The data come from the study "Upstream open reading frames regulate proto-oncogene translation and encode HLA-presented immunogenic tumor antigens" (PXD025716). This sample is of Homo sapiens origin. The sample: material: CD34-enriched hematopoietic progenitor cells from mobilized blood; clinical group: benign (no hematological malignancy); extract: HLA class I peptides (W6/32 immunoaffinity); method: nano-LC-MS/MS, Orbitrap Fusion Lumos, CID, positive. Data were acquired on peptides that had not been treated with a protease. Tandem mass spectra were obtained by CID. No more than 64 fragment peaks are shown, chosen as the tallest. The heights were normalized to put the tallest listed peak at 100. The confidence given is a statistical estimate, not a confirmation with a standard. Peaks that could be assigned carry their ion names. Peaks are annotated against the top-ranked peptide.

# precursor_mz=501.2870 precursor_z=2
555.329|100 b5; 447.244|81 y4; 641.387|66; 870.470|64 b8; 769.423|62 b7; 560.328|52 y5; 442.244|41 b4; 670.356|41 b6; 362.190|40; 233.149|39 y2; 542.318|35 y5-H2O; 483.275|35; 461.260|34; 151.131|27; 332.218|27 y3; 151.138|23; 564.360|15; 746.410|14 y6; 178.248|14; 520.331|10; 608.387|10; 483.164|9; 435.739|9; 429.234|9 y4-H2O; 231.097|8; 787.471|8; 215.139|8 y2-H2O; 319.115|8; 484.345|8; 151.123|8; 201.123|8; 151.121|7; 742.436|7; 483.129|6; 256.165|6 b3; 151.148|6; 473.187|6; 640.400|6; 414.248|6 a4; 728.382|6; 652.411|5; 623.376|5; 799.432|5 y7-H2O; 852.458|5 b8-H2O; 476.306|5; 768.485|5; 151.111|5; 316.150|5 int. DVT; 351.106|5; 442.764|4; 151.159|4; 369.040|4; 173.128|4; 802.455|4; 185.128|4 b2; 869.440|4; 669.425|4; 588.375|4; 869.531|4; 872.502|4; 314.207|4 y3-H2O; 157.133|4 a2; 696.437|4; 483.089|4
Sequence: ALAWLDVTL, high
PTMs: none
Formula: C48H76N10O13
Share of listed intensity explained: 57%
Bond coverage: 7 of 8
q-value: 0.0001
Source protein: GTPase IMAP family member 6 (GIMAP6, Q6P9H5)
Observed mass: 1000.559 Da
Residues the ladder does not order: A1-L2
Probably co-isolated: SLIDIVTEI (2+, m/z 501.79): 201.12 [b2]; 362.19 [y3]; 461.26 [y4]; 641.39 [b6]; 742.44 [b7]; 802.46 [y7]